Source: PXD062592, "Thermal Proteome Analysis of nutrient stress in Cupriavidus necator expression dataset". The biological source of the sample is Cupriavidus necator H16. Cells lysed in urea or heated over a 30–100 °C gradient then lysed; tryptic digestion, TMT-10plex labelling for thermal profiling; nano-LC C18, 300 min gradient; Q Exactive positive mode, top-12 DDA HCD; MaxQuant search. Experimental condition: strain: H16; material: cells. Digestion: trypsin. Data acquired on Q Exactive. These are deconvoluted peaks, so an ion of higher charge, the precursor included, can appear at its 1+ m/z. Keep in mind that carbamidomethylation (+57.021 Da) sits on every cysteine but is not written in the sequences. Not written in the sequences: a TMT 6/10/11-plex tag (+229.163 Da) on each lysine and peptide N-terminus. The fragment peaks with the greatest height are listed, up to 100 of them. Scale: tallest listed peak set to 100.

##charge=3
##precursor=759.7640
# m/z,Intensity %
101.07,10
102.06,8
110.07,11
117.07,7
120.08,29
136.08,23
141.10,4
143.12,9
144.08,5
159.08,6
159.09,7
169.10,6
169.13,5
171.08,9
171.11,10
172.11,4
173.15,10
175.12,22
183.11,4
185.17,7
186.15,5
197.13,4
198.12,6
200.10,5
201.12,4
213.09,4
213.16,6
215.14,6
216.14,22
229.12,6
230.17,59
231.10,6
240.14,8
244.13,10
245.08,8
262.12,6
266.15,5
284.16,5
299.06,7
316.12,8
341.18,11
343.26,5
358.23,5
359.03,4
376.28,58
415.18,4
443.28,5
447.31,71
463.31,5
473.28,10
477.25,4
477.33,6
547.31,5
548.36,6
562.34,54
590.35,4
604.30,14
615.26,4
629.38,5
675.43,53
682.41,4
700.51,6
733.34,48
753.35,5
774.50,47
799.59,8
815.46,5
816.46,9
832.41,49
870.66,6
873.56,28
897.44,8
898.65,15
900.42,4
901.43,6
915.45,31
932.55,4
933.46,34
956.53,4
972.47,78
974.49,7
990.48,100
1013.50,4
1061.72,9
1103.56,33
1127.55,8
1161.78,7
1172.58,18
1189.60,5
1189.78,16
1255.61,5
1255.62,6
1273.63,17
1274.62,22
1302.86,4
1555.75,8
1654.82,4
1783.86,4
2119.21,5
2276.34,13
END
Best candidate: QMDEVTGLSTLVVIDAK
Estimated confidence: confident
Elemental formula: C94[13C]8H175N21[15N]2O32S; Theoretical neutral mass: 2276.2703 Da; Precursor error: -0.1 ppm; Bond coverage: 13 of 16; Order not fixed by the main ion series: M2-D3, S9-L11
Fragment matches: 376.28 is y(1)+ +K, 447.31 is y(2)+ +A, 562.34 is y(3)+ +D, 675.43 is y(4)+ +I, 774.50 is y(5)+ +V, 873.56 is y(6)+ +V, 358.23 is b(1)+ +Q, 604.30 is b(3)+ +MD, 733.34 is b(4)+ +E, 832.41 is b(5)+ +V, 933.46 is b(6)+ +T, 990.48 is b(7)+ +G, 1103.56 is b(8)+ +L, 915.45 is b(6)-H2O+, 972.47 is b(7)-H2O+, 1172.58 is b(9)-H2O+, 1273.63 is b(10)-H2O+, 1274.62 is b(10)-NH3+, 143.12 is internal GL-CO, 159.08 is internal TG, 171.11 is internal GL, 183.11 is internal VT-H2O, 185.17 is internal LV-CO, 197.13 is internal TL-H2O, 201.12 is internal VT, 213.16 is internal LV, 215.14 is internal TL, 229.12 is internal EV, 245.08 is internal DE, 101.07 is immonium Q, 102.06 is immonium E, 230.17 is cleaved tag